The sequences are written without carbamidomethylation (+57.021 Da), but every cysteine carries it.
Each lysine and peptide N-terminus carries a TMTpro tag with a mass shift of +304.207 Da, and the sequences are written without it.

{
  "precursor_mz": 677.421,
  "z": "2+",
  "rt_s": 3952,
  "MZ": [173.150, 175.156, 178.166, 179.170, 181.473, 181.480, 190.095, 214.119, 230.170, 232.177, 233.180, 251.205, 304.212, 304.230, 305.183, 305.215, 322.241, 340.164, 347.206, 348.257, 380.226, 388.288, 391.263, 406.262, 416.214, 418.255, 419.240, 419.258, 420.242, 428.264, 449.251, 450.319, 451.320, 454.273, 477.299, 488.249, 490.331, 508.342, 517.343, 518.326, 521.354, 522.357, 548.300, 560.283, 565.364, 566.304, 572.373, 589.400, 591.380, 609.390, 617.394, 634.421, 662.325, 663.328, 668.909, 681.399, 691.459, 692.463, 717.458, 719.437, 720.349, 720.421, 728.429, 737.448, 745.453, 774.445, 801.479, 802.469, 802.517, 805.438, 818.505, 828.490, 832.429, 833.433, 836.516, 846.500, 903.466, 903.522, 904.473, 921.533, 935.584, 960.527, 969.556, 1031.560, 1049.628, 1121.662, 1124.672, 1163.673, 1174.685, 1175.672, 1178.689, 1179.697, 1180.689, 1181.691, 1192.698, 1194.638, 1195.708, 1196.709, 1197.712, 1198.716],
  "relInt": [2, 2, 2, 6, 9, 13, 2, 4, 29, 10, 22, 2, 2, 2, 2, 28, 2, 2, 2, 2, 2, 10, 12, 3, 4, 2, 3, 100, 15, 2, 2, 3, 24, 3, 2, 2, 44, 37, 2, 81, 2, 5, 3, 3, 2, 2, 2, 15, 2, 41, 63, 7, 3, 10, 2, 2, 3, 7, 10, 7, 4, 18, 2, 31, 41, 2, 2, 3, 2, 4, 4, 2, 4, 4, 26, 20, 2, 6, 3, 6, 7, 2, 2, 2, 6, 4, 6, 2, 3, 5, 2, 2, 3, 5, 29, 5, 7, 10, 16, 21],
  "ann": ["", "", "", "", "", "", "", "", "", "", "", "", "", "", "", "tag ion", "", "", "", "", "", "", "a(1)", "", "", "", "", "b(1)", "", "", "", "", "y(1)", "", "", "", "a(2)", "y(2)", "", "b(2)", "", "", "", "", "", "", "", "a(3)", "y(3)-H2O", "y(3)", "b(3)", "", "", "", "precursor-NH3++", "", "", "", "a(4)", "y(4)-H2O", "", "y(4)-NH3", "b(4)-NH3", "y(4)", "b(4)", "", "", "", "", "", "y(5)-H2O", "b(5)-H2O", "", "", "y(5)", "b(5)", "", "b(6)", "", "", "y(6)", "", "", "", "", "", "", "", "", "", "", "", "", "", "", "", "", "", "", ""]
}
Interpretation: NVVQTGK
P(correct): 0.99
Not ruled out: nothing close
Matched intensity: 62%; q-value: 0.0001

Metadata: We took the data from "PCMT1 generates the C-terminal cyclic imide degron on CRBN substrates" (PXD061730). Species in the dataset: Homo sapiens and Mus musculus. Conditions of this sample: run type: fraction series; material: hippocampus; tmt channels: wild type and Crbn knockout mice (4 each); fraction: 14. The digestion used trypsin. Measured on Orbitrap Eclipse (HCD).